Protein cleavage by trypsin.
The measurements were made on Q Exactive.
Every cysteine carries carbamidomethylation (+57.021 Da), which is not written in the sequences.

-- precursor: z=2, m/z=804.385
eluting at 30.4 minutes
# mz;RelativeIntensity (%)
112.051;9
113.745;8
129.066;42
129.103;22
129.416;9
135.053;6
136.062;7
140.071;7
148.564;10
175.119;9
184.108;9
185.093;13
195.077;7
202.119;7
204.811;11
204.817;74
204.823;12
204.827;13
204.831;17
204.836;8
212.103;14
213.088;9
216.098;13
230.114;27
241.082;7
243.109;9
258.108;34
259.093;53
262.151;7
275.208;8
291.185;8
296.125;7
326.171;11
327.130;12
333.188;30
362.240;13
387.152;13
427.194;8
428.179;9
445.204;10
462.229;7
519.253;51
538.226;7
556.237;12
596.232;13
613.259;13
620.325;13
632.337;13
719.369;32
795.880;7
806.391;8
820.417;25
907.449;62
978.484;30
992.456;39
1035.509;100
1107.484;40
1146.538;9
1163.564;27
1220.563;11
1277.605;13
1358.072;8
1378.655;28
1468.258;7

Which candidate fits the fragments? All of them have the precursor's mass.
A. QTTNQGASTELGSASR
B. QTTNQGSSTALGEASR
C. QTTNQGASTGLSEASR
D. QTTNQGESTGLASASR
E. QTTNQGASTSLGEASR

E, peptide QTTNQGASTSLGEASR. Matching b and y ions: 13 for A, 14 for B, 15 for C, 10 for D and 17 for E.

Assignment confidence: confident
Peak assignments: 129.066 (int. GA), 175.119 (y1), 202.119 (a2), 212.103 (b2-H2O), 213.088 (b2-NH3), 216.098 (int. TN), 230.114 (b2), 243.109 (int. NQ), 258.108 (int. GEA), 262.151 (y2), 333.188 (y3), 427.194 (b4-H2O), 428.179 (b4-NH3), 445.204 (b4), 462.229 (y4), 519.253 (y5), 556.237 (b5-NH3), 613.259 (b6-NH3), 632.337 (y6), 719.369 (y7), 820.417 (y8), 907.449 (y9), 978.484 (y10), 1035.509 (y11), 1146.538 (b12), 1163.564 (y12), 1277.605 (y13), 1378.655 (y14)